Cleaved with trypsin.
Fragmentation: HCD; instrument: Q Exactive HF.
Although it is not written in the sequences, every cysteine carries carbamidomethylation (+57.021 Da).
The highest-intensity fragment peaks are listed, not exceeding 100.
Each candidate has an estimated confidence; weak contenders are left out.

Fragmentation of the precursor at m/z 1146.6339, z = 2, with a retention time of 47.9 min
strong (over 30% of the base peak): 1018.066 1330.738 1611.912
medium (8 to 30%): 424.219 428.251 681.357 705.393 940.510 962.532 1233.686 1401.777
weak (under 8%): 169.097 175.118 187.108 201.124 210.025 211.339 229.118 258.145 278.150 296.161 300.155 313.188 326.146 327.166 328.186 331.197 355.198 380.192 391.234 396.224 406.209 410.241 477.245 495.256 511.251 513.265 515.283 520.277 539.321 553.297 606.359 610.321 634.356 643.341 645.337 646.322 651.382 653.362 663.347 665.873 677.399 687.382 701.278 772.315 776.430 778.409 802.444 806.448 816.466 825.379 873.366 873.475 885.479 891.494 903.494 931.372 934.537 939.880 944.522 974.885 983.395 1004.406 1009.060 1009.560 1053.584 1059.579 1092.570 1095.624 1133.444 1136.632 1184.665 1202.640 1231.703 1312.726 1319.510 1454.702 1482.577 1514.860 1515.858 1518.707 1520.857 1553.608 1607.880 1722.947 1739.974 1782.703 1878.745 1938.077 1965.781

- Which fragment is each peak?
  y3 +PSK at 331.197 | y4 +P at 428.251 | y5 +S at 515.283 | y6 +Q at 643.341 | y9 +PSL at 940.510 | y11 +PV at 1136.632 | y12 +P at 1233.686 | y13 +P at 1330.738 | y13++ at 665.873 | y14 +A at 1401.777 | y15 +L at 1514.860 | y16 +P at 1611.912 | y17 +Q at 1739.974 | y19 +PT at 1938.077 | y20++ +P at 1018.066 | y21++ +A at 1053.584 | b2 +SV at 187.108 | b3 +A at 258.145 | b4 +P at 355.198 | b6 +PT at 553.297 | b7 +Q at 681.357 | b8 +P at 778.409 | b9 +L at 891.494 | b10 +A at 962.532 | b11 +P at 1059.579 | y3-H2O at 313.188 | y4-H2O at 410.241 | y13-H2O at 1312.726 | y17-NH3 at 1722.947 | y20-H2O++ at 1009.060 | y20-NH3++ at 1009.560 | b2-H2O at 169.097 | b7-H2O at 663.347 | b10-H2O at 944.522 | a7 at 653.362 | a10 at 934.537 | int SL at 201.124 | int PPT-H2O at 278.150 | int PPT at 296.161 | int PTQ at 327.166 | int PPPV at 391.234 | int PPTQ at 424.219 | int PSLQS at 513.265 | int PSLQSP at 610.321 | int PPTQPL at 634.356 | y15 isotope at 1515.858

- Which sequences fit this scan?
  SVAPPTQPLAPPPVPSLQSPPSK
ID confidence: 99%
Lower-ranked matches: none found

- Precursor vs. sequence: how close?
  With a calculated m/z of 1146.6335, the error comes to +0.3 ppm.

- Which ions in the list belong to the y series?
  y3, y4, y5, y6, y9, y11, y12, y13, y14, y15, y16, y17, y19, y20 and y21.